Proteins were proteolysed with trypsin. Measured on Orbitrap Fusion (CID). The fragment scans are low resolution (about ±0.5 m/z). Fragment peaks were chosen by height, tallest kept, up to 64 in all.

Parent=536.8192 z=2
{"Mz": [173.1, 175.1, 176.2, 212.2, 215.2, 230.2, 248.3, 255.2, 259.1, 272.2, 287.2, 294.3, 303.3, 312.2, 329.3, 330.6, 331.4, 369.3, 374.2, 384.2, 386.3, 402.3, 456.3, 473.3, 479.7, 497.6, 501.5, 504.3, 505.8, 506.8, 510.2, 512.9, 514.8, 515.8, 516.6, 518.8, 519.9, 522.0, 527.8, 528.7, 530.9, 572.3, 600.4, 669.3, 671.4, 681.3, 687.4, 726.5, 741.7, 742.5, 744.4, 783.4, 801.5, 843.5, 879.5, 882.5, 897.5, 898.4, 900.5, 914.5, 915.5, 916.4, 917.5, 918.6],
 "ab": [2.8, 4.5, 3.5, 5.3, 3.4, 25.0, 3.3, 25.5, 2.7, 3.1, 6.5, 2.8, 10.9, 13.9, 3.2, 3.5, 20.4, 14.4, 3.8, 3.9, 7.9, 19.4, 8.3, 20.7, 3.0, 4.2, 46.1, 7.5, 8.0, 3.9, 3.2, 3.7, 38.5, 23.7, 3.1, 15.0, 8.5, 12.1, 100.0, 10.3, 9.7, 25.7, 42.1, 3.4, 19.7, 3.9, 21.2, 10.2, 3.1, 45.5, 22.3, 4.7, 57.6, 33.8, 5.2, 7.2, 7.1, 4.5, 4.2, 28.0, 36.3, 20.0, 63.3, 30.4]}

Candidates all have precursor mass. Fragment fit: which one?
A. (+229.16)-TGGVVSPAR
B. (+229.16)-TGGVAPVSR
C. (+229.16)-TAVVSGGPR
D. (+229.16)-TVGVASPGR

Answer: C ((+229.16)-TAVVSGGPR).

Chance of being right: 99%
Peak identities: 175.1 (y1); 255.2 (y2-17); 272.2 (y2); 303.3 (a1); 312.2 (y3-17); 329.3 (y3); 331.4 (b1); 369.3 (y4-17); 374.2 (a2); 384.2 (b2-18); 386.3 (y4); 402.3 (b2); 456.3 (y5-17); 473.3 (y5); 501.5 (b3); 527.8 (precursor-18^2+); 572.3 (y6); 600.4 (b4); 671.4 (y7); 687.4 (b5); 726.5 (b6-18); 742.5 (y8); 744.4 (b6); 801.5 (b7)